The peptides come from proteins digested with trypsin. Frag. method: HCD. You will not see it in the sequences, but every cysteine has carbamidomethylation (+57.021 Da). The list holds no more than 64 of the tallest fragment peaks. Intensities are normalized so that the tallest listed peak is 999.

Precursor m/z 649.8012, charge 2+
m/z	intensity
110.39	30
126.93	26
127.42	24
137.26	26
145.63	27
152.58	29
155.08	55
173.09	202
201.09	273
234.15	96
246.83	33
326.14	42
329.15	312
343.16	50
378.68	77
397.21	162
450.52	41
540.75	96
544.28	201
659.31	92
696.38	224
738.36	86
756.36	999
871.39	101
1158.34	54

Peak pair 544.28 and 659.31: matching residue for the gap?
Observed difference: 115.03. Matching residue: asparagine (N) with deamidation. Residue mass: 115.03.

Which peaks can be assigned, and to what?
234.15: y2
397.21: y3
544.28: y4
659.31: y5
756.36: y6
378.68: y6^2
871.39: y7
201.09: b2
329.15: b3
738.36: y6-18
540.75: y9-18^2
173.09: a2
343.16: internal QVD

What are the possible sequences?
1. AEQVDPN(deam)FYSK (0.99)

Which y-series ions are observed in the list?
y2, y3, y4, y5, y6 and y7.

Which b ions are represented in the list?
b2 and b3.

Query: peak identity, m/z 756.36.
Assignment for m/z 756.36: y6, i.e. the last 6 residues (PNFYSK), charge 1+.